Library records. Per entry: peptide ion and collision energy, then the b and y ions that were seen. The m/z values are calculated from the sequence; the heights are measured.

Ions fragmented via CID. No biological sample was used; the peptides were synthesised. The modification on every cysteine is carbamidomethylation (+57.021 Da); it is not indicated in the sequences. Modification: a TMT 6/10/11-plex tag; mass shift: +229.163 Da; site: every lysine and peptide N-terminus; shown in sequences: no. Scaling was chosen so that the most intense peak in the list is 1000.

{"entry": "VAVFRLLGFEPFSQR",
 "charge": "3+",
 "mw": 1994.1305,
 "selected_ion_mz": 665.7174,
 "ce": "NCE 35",
 "mzs": [269.143, 303.178, 317.669, 329.239, 390.210, 400.276, 401.760, 458.303, 499.344, 514.845, 537.278, 543.355, 616.889, 634.331, 646.413, 675.370, 681.411, 729.937, 748.904, 763.373, 798.438, 802.514, 803.471, 833.957, 846.987, 910.442, 967.463, 1028.682, 1080.547, 1085.703, 1193.631, 1232.772, 1361.814],
 "intensities": [10, 20, 40, 110, 40, 130, 220, 60, 260, 120, 30, 80, 330, 1000, 120, 10, 840, 120, 50, 100, 30, 20, 220, 330, 140, 270, 330, 20, 120, 20, 120, 20, 40],
 "ion": ["y4^2+", "y2", "y5^2+", "b1", "y3", "b2", "b5^2+", "b6^2+", "b3", "b7^2+", "y4", "b8^2+", "b9^2+", "y5", "b4", "y11^2+", "b10^2+", "b11^2+", "y12^2+", "y6", "y13^2+", "b5", "b12^2+", "y14^2+", "b13^2+", "y7", "y8", "b7", "y9", "b8", "y10", "b9", "b10"]}

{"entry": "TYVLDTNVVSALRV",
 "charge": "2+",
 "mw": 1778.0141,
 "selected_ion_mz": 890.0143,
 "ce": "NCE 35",
 "mzs": [331.218, 458.309, 494.281, 537.301, 545.341, 593.350, 593.843, 643.377, 644.409, 706.434, 724.909, 743.477, 821.461, 831.475, 857.520, 922.508, 958.568, 1036.551, 1073.595, 1135.620, 1186.679, 1234.688, 1285.747, 1321.720, 1392.757, 1448.811, 1505.841],
 "intensities": [100, 20, 210, 10, 90, 310, 70, 20, 80, 190, 20, 40, 900, 460, 130, 40, 1000, 140, 260, 130, 370, 130, 180, 30, 10, 180, 30],
 "ion": ["b1", "y4", "b2", "y10^2+", "y5", "b3", "y11^2+", "y12^2+", "y6", "b4", "y13^2+", "y7", "b5", "b13^2+", "y8", "b6", "y9", "b7", "y10", "b8", "y11", "b9", "y12", "b10", "b11", "y13", "b12"]}

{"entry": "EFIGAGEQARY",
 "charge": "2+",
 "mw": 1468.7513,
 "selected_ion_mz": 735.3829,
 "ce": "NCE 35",
 "mzs": [338.182, 359.213, 409.219, 506.281, 537.278, 619.365, 644.846, 666.321, 676.387, 723.342, 747.424, 794.379, 804.445, 851.401, 933.488, 964.485, 1061.547, 1111.553, 1132.584],
 "intensities": [30, 420, 50, 500, 520, 460, 1000, 30, 230, 160, 270, 90, 180, 650, 540, 340, 180, 470, 110],
 "ion": ["y2", "b1", "y3", "b2", "y4", "b3", "b10^2+", "y5", "b4", "y6", "b5", "y7", "b6", "y8", "b7", "y9", "b8", "y10", "b9"]}

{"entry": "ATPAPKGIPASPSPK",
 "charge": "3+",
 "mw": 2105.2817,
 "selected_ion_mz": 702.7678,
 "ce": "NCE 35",
 "mzs": [301.207, 372.726, 376.276, 402.255, 456.771, 473.328, 499.308, 513.313, 541.824, 560.361, 570.345, 597.884, 646.411, 657.413, 681.929, 725.445, 744.445, 768.979, 804.498, 815.482, 817.488, 853.024, 866.014, 903.548, 912.535, 1025.619, 1082.641, 1194.761],
 "intensities": [60, 10, 50, 120, 50, 190, 20, 80, 280, 30, 60, 1000, 30, 250, 310, 230, 120, 150, 30, 30, 90, 310, 10, 140, 620, 20, 20, 70],
 "ion": ["b1", "y5^2+", "y1", "b2", "y7^2+", "y2", "b3", "y8^2+", "y9^2+", "y3", "b4", "b8^2+", "b9^2+", "y4", "b10^2+", "b11^2+", "y5", "y11^2+", "y12^2+", "y6", "b13^2+", "y13^2+", "b14^2+", "y14^2+", "y7", "y8", "y9", "b8"]}

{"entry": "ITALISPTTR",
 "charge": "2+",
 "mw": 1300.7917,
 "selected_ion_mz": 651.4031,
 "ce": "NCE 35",
 "mzs": [276.167, 343.254, 429.756, 444.302, 474.267, 515.339, 561.299, 628.423, 674.383, 741.507, 787.467, 828.539, 858.504, 959.552, 1026.640, 1127.687],
 "intensities": [20, 320, 10, 170, 110, 260, 220, 470, 250, 450, 250, 490, 270, 1000, 60, 60],
 "ion": ["y2", "b1", "y8^2+", "b2", "y4", "b3", "y5", "b4", "y6", "b5", "y7", "b6", "y8", "y9", "b8", "b9"]}